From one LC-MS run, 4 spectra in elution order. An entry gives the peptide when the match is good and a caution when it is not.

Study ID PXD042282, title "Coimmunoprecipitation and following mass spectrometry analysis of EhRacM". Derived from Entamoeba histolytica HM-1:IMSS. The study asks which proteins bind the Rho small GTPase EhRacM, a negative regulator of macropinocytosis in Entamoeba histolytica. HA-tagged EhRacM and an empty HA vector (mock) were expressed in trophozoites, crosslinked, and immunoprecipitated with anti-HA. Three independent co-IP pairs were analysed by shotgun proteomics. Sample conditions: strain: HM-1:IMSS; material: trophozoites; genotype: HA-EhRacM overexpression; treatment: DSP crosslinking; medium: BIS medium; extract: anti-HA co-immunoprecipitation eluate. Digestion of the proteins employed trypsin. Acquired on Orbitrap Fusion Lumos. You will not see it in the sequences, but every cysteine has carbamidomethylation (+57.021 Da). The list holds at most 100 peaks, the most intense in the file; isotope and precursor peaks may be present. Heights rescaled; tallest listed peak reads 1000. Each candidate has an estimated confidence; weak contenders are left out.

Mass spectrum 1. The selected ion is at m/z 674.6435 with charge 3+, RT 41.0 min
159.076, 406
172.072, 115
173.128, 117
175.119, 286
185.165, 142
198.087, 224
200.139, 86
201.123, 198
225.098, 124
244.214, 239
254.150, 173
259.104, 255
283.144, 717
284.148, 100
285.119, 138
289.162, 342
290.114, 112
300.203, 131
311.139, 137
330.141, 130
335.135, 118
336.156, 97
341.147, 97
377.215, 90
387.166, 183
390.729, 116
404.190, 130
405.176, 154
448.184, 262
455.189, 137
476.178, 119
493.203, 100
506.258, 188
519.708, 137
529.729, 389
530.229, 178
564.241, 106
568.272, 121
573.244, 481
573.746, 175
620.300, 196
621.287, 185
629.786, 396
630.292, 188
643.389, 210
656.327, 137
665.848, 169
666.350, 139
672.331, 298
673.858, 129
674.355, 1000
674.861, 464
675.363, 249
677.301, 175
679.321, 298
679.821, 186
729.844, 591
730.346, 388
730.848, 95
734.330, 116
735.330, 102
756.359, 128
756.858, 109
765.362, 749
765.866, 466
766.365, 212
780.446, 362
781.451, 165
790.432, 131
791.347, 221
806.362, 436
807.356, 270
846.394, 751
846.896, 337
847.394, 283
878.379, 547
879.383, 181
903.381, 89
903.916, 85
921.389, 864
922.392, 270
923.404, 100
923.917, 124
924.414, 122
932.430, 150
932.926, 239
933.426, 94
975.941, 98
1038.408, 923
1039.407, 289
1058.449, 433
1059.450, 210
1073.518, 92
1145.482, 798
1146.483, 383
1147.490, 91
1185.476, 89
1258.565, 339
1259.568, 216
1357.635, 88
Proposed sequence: ASGNYATVISHN[Deamidated]ADNETTR (prob. 0.90); alternatively ASGNYATVISHNADN[Deamidated]ETTR (prob. 0.05)
Too few site-determining ions to place the modification firmly.
Calculated mass: 2020.9086 Da
Bonds covered: 16 of 18
From protein: Large ribosomal subunit protein uL2 (RPL8, O15574)
Taxon: Entamoeba histolytica
Observed mass: 2020.909 Da
Peak identities, assuming the first:
b2: 159.076
internal GN: 172.072
internal TV-CO: 173.128
y1: 175.119
b3-H2O: 198.087
internal TV: 201.123
internal SH: 225.098
internal SGN: 259.104
b4: 330.141
internal GNY: 335.135
internal YAT: 336.156
y3: 377.215
b5-NH3: 476.178
b5: 493.203
y4: 506.258
y9++: 529.729
y9++ iso1: 530.229
b6: 564.241
y10++: 573.244
y10++ iso1: 573.746
y5: 620.300
y11++: 629.786
y11++ iso1: 630.292
y12++: 679.321
y12++ iso1: 679.821
y13++: 729.844
y13++ iso1: 730.346
y13++ iso2: 730.848
y14-H2O++: 756.359
y14-H2O++ iso1: 756.858
y14++: 765.362
y14++ iso1: 765.866
y14++ iso2: 766.365
y7: 806.362
y8-H2O: 903.381
y16++: 903.916
y8: 921.389
y8 iso1: 922.392
y17-NH3++: 923.917
y17-NH3++ iso1: 924.414
y17++: 932.430
y17++ iso1: 932.926
y17++ iso2: 933.426
y18++: 975.941
y9: 1058.449
y9 iso1: 1059.450
y10: 1145.482
y10 iso1: 1146.483
y10 iso2: 1147.490
y11: 1258.565
y11 iso1: 1259.568
y12: 1357.635

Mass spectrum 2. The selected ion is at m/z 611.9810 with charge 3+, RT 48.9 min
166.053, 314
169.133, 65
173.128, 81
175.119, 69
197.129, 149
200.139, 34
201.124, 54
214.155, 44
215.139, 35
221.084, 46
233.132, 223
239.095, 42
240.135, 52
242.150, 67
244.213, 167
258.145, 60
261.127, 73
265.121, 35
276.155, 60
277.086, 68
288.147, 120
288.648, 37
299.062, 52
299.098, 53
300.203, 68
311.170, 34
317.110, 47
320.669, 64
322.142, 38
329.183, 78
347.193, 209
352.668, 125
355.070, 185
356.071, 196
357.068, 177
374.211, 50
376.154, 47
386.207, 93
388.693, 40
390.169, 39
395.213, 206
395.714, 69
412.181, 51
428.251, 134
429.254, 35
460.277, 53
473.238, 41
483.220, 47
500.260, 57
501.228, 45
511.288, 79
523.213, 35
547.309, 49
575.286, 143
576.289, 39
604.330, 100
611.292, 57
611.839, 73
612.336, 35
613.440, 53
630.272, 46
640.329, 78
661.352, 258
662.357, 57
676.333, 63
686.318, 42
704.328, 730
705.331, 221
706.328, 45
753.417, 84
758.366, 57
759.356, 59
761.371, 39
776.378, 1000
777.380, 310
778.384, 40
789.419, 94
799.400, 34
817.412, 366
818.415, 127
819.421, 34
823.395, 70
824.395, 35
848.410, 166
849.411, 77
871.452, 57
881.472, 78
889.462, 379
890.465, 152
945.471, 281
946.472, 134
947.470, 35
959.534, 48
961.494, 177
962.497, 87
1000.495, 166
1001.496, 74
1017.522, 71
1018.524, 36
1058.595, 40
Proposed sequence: KAEVM[Oxidation]EIQIN[Deamidated]GGSIAEK (prob. 0.99)
Calculated mass: 1832.9190 Da
Bonds covered: 14 of 16
Observed mass: 1832.921 Da
Peak identities:
internal SI-CO: 173.128
b2: 200.139
internal SI: 201.124
internal IQ-CO: 214.155
internal IQ: 242.150
y2-H2O: 258.145
y2: 276.155
internal M[Oxidation]E: 277.086
b5++: 288.147
b5++ iso1: 288.648
b3-H2O: 311.170
internal N[Deamidated]GGS: 317.110
b3: 329.183
y3: 347.193
b6++: 352.668
internal EVM[Oxidation]: 376.154
y8++: 388.693
internal M[Oxidation]EI: 390.169
b4: 428.251
b4 iso1: 429.254
y4: 460.277
b8++: 473.238
y10-H2O++: 500.260
b5-CH4SO: 511.288
y5: 547.309
b5: 575.286
b5 iso1: 576.289
y6: 604.330
b6-CH4SO: 640.329
y7: 661.352
y7 iso1: 662.357
a6: 676.333
b6-H2O: 686.318
b6: 704.328
b6 iso1: 705.331
b6 iso2: 706.328
b7-CH4SO: 753.417
y8-H2O: 758.366
y8-NH3: 759.356
y8: 776.378
y8 iso1: 777.380
y8 iso2: 778.384
a7: 789.419
b7-H2O: 799.400
b7: 817.412
b7 iso1: 818.415
b7 iso2: 819.421
y9-H2O: 871.452
b8-CH4SO: 881.472
y9: 889.462
y9 iso1: 890.465
b8: 945.471
b8 iso1: 946.472
b8 iso2: 947.470
y10-NH3: 1000.495
y10-NH3 iso1: 1001.496
y10: 1017.522
y10 iso1: 1018.524

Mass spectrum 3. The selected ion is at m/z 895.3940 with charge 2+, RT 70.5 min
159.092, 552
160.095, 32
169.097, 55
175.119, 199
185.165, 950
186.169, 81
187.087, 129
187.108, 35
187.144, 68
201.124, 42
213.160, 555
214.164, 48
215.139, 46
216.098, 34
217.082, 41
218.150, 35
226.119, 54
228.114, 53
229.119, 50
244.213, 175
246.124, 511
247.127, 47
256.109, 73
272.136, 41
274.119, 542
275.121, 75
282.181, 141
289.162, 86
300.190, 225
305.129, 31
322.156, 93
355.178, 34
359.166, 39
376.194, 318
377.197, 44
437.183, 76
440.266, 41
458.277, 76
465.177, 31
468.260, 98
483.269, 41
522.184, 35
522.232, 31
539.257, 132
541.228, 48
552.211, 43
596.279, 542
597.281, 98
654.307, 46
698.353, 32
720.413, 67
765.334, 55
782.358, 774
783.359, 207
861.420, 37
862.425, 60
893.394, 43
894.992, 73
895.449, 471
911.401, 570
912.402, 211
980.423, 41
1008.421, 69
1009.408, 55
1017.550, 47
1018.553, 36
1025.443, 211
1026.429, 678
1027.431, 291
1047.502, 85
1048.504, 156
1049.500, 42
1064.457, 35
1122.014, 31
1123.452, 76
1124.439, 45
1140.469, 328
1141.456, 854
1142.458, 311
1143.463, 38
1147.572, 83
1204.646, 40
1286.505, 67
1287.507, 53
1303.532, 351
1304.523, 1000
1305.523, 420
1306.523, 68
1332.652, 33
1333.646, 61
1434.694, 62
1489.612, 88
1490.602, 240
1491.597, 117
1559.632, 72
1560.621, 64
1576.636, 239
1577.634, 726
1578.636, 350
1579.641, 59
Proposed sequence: LVSWYDN[Deamidated]EWGYSNR (prob. 0.99)
Calculated mass: 1788.7744 Da
Bonds covered: 12 of 13
From protein: Glyceraldehyde-3-phosphate dehydrogenase (EHI_008200, C4LVR9)
Taxon: Entamoeba histolytica
Observed mass: 1788.773 Da
Peak identities:
immonium W: 159.092
immonium W iso1: 160.095
internal VS-H2O: 169.097
y1: 175.119
a2: 185.165
a2 iso1: 186.169
internal VS: 187.108
b2: 213.160
b2 iso1: 214.164
internal SW-CO: 246.124
internal SW-CO iso1: 247.127
internal SW-H2O: 256.109
y2-NH3: 272.136
internal SW: 274.119
internal SW iso1: 275.121
b3-H2O: 282.181
y2: 289.162
b3: 300.190
y3-NH3: 359.166
y3: 376.194
y3 iso1: 377.197
internal SWY: 437.183
internal WYD: 465.177
b4-H2O: 468.260
y4-NH3: 522.232
y4: 539.257
internal SWYD: 552.211
y5: 596.279
y5 iso1: 597.281
y6-NH3: 765.334
y6: 782.358
y6 iso1: 783.359
y7-H2O: 893.394
y7: 911.401
y7 iso1: 912.402
y8-NH3: 1009.408
y8: 1026.429
y8 iso1: 1027.431
y9-H2O: 1123.452
y9-NH3: 1124.439
y9: 1141.456
y9 iso1: 1142.458
y9 iso2: 1143.463
y10-H2O: 1286.505
y10-H2O iso1: 1287.507
y10: 1304.523
y10 iso1: 1305.523
y10 iso2: 1306.523
y11: 1490.602
y11 iso1: 1491.597
y12-H2O: 1559.632
y12: 1577.634
y12 iso1: 1578.636
y12 iso2: 1579.641

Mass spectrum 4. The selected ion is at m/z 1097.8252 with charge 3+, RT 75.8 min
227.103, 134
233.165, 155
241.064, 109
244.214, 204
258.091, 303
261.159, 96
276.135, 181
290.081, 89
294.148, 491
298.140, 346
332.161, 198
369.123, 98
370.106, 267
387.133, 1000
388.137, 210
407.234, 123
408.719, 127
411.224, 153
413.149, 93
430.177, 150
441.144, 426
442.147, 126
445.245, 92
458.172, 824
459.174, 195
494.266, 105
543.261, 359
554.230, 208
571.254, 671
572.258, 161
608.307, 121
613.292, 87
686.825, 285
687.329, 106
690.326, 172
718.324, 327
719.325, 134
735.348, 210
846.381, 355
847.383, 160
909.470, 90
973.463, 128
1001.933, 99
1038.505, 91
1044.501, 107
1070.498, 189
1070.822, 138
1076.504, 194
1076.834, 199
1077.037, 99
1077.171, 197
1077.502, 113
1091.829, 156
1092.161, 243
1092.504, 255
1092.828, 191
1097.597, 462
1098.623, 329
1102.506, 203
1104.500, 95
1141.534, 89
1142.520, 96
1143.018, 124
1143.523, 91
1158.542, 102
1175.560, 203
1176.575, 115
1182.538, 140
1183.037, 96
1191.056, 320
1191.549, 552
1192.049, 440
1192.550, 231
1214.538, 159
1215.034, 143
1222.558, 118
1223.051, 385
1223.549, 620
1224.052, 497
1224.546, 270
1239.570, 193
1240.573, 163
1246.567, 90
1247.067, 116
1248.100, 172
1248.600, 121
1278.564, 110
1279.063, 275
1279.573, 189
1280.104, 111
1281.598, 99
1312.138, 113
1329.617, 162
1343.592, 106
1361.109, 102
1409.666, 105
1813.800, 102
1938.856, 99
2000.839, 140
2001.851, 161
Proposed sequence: CPEALFQPSFLGMECNGIHETTYNSIM[Oxidation]K at M+1 (prob. 0.80); alternatively CPEALFQPSFLGMECN[Deamidated]GIHETTYNSIM[Oxidation]K (prob. 0.15)
A deamidated peptide is hard to tell from a heavier isotope of the unmodified one.
Observed mass: 3290.454 Da (M+1 peak)
Peak identities, assuming the first:
internal PE: 227.103
internal LF-CO: 233.165
b2: 258.091
internal LF: 261.159
internal FQ: 276.135
internal EC: 290.081
y2: 294.148
internal PEA: 298.140
internal PSF: 332.161
b3-H2O: 369.123
b3: 387.133
b3 iso1: 388.137
y3: 407.234
internal PEAL: 411.224
a4: 430.177
internal PSFL: 445.245
b4: 458.172
b4 iso1: 459.174
y4: 494.266
a5: 543.261
b5: 571.254
b5 iso1: 572.258
y5: 608.307
a6: 690.326
b6: 718.324
b6 iso1: 719.325
b7: 846.381
b7 iso1: 847.383
y8-CH4SO: 909.470
y8: 973.463
y9-CH4SO: 1038.505
p-NH3+++: 1091.829
p-NH3+++ iso1: 1092.161
p-NH3+++ iso2: 1092.504
y9: 1102.506
y21-CH4SO++: 1191.056
y21-CH4SO++ iso1: 1191.549
y21-CH4SO++ iso2: 1192.049
y21-CH4SO++ iso3: 1192.550
y21-NH3++: 1214.538
y21-NH3++ iso1: 1215.034
y10-NH3: 1222.558
y21++: 1223.051
y21++ iso1: 1223.549
y21++ iso2: 1224.052
y21++ iso3: 1224.546
y10: 1239.570
y10 iso1: 1240.573
y22-NH3++: 1278.564
y22-NH3++ iso1: 1279.063
y22-NH3++ iso2: 1279.573
b12-H2O: 1329.617
y12: 1409.666
y17: 2000.839
y17 iso1: 2001.851